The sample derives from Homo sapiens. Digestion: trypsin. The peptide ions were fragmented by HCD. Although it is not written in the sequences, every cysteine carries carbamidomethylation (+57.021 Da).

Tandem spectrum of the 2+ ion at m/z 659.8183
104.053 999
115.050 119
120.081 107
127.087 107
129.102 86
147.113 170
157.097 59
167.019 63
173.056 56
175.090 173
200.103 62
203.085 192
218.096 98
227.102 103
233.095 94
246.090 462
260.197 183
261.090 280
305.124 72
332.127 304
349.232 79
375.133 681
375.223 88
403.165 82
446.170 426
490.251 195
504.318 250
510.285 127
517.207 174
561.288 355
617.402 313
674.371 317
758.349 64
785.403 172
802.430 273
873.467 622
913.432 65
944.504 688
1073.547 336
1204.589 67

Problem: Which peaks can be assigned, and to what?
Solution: 104.05: M immonium; 944.50: y9; 375.13: b3; 873.47: y8; 246.09: b2; 446.17: b4; 561.29: y5; 1073.55: y10; 674.37: y6; 332.13: internal-MEA; 261.09: internal-ME; 802.43: y7; 490.25: y4; 260.20: y2; 517.21: b5; 785.40: y7-17; 147.11: y1; 115.05: b1; 218.10: a2; 233.10: internal-ME-28; 375.22: y3; 129.10: y1-18; 403.17: internal-MEAA; 1204.59: y11; 758.35: b7; 200.10: internal-AQ

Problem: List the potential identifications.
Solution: [+43.0058]-AMEAAQLADDLK [high]

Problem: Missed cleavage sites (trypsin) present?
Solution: The peptide contains none.

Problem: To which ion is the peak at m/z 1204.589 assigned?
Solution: m/z 1204.589 is labelled y11, which refers to the last 11 residues (MEAAQLADDLK), charge 1+.

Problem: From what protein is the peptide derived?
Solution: E3 ubiquitin-protein ligase BRE1A (RNF20, Q5VTR2), residues 837 to 848.

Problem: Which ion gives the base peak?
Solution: mz=104.053; ion=M immonium; description=the immonium ion of methionine